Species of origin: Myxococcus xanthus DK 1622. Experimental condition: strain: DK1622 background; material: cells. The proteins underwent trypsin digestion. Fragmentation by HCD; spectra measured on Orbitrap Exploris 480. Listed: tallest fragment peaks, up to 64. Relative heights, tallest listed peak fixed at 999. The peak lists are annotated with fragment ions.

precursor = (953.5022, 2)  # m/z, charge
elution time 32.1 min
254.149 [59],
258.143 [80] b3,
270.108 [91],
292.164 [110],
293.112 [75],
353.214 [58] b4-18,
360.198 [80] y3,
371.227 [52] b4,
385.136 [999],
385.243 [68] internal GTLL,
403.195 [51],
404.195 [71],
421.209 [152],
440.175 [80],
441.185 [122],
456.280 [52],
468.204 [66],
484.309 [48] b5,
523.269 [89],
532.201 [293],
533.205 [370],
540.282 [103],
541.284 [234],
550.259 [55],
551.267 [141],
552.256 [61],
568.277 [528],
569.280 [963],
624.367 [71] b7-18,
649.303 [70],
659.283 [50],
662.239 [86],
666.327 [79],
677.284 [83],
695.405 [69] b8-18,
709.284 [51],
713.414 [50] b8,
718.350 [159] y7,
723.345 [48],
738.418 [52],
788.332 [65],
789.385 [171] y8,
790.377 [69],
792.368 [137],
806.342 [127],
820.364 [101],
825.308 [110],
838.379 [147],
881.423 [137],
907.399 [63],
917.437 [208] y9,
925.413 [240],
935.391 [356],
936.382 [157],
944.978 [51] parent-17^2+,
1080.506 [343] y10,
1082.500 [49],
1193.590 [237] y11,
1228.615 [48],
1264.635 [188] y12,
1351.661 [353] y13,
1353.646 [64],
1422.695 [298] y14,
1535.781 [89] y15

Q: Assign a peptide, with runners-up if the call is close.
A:
1. VGTLLASALYQAGEATGQR, probability 99%